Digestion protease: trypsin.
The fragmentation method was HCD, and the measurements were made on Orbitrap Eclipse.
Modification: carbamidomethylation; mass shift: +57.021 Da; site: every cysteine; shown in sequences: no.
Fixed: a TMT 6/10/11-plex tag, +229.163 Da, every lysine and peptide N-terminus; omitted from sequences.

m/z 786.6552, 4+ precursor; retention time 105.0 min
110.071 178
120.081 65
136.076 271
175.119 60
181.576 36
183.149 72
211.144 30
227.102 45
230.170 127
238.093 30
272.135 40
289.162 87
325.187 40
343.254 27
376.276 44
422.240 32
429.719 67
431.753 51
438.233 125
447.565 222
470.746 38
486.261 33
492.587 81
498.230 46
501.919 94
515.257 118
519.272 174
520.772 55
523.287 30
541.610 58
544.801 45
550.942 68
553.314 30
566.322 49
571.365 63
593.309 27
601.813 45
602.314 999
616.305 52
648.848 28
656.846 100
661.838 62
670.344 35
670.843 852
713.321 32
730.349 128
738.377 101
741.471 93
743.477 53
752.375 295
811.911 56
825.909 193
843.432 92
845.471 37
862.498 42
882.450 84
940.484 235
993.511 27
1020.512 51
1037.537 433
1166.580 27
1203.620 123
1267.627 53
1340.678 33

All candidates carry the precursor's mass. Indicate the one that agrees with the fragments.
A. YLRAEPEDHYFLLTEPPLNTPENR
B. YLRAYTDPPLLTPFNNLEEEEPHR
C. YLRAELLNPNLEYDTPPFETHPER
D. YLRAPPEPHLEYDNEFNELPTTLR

A, which is YLRAEPEDHYFLLTEPPLNTPENR. In terms of matched b and y ions, the counts are 25 for A, 1 for B, 3 for C and 1 for D.

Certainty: near certain
Ions assigned:
110.071  H immonium
120.081  F immonium
136.076  Y immonium
175.119  y(1)
183.149  int PL-CO
211.144  int PL
227.102  int EP
230.170  tag ion
272.135  y(2)-NH3
289.162  y(2)
325.187  int PLN
422.240  int PPLN
431.753  b(5)++
447.565  b(9)+++
470.746  y(8)++
498.230  y(4)-NH3
501.919  b(10)+++
515.257  y(4)
519.272  y(9)++
523.287  int PPLNT
544.801  b(7)++
550.942  b(11)+++
593.309  b(8)-H2O++
602.314  b(8)++
616.305  y(5)
661.838  b(9)-H2O++
670.843  b(9)++
713.321  y(6)-NH3
730.349  y(6)
752.375  b(10)++
825.909  b(11)++
843.432  y(7)
845.471  b(5)-NH3
862.498  b(5)
882.450  b(12)++
940.484  y(8)
1020.512  y(9)-NH3
1037.537  y(9)
1166.580  y(10)
1203.620  b(8)
1267.627  y(11)
1340.678  b(9)